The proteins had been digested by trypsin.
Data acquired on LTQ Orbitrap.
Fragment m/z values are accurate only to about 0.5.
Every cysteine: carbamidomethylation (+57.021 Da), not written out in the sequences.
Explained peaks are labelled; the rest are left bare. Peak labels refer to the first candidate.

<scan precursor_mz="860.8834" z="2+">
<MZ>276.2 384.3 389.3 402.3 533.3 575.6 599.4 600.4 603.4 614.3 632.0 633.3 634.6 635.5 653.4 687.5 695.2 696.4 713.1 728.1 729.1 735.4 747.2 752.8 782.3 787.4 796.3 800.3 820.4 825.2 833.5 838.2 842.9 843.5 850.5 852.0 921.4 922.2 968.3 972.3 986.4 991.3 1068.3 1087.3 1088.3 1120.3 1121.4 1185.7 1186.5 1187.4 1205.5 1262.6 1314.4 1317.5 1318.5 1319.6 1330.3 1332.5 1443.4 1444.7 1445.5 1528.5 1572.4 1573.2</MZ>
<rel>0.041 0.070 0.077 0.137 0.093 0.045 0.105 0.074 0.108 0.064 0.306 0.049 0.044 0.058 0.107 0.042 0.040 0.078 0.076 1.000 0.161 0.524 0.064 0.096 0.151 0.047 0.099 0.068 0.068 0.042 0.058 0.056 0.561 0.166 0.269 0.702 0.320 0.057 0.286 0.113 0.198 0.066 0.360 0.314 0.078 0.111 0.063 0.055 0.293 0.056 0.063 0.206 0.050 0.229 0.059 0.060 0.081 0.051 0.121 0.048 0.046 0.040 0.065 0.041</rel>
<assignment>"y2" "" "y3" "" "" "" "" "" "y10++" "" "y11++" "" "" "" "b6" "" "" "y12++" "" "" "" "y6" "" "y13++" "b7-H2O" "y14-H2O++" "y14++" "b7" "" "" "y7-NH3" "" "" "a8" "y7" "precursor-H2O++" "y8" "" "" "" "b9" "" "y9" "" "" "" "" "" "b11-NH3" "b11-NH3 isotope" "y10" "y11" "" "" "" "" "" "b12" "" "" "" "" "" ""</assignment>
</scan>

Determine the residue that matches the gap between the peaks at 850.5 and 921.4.
A residue mass of 71.0, that of alanine (A), matches the observed gap of 70.9.

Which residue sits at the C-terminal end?
The residue is arginine (R).

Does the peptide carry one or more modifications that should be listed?
No, none.

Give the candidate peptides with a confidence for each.
ESLEGHFADCGEITR (99%)

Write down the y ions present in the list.
y2, y3, y6, y7, y8, y9, y10, y11, y12, y13 and y14.

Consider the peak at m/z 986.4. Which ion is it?
For m/z 986.4, the assignment is b9: the first 9 residues (ESLEGHFAD), charge 1+.